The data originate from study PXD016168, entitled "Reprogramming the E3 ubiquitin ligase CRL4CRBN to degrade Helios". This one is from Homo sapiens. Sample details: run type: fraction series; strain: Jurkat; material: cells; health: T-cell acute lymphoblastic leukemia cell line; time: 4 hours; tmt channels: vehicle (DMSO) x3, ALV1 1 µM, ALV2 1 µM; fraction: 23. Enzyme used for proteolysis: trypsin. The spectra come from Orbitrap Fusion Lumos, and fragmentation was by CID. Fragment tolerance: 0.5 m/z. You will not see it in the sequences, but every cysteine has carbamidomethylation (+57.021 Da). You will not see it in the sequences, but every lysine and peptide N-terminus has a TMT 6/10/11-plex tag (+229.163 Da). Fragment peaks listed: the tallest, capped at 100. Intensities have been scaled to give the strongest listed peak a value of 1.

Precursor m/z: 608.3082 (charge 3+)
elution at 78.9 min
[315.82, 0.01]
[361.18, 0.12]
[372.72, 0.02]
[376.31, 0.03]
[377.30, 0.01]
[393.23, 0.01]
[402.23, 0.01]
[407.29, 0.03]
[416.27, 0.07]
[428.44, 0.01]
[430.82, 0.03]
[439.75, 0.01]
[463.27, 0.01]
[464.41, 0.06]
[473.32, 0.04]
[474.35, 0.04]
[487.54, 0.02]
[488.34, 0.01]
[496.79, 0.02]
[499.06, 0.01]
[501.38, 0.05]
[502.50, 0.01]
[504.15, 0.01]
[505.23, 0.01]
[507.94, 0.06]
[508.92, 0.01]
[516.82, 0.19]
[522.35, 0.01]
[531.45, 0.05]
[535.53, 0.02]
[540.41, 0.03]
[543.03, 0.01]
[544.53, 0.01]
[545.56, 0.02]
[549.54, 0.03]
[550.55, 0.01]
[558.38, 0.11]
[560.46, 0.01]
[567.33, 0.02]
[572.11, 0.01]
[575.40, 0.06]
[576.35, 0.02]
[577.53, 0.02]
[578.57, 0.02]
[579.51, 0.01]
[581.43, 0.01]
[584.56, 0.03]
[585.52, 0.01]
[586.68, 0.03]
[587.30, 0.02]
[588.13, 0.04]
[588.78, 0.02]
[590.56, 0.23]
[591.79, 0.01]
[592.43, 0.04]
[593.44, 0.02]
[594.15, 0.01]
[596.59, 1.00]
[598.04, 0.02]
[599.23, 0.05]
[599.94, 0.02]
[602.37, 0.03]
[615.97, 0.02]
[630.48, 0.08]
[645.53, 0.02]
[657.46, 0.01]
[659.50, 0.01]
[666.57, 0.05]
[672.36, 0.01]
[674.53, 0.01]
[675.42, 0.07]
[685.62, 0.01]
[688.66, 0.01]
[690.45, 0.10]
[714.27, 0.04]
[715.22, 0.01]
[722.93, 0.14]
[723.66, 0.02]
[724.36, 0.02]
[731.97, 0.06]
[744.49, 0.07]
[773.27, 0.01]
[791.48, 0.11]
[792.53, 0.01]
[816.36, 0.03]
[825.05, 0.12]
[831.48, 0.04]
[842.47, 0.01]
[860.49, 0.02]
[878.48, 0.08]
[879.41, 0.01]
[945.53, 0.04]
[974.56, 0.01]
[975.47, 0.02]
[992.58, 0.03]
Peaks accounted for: [(361.18, "y2"), (474.35, "y3"), (501.38, "b3"), (502.50, "b3 isotope"), (516.82, "b8++"), (540.41, "y9++"), (558.38, "y4-NH3 or b9-H2O++"), (575.40, "y4"), (576.35, "y4 isotope"), (630.48, "b4"), (675.42, "b11++"), (690.45, "y5"), (722.93, "b12-H2O++"), (731.97, "b12++"), (744.49, "b5"), (791.48, "y6"), (792.53, "y6 isotope"), (825.05, "b13++"), (831.48, "b6"), (878.48, "y7"), (879.41, "y7 isotope"), (945.53, "b7"), (992.58, "y8")]
Plausible peptides:
1) TGLENSNSTDTLWR [99%]
Formula: C74[13C]4H124N21[15N]O28
Precursor mass error: -1.8 ppm
Bonds covered: 11 of 13
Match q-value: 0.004
From protein: MAX gene-associated protein (MGA, Q8IWI9)
Residues: 2971-2984
Protein's organism: Homo sapiens
Neutral mass: 1821.903 Da
Order not fixed by the main ion series: T1-L3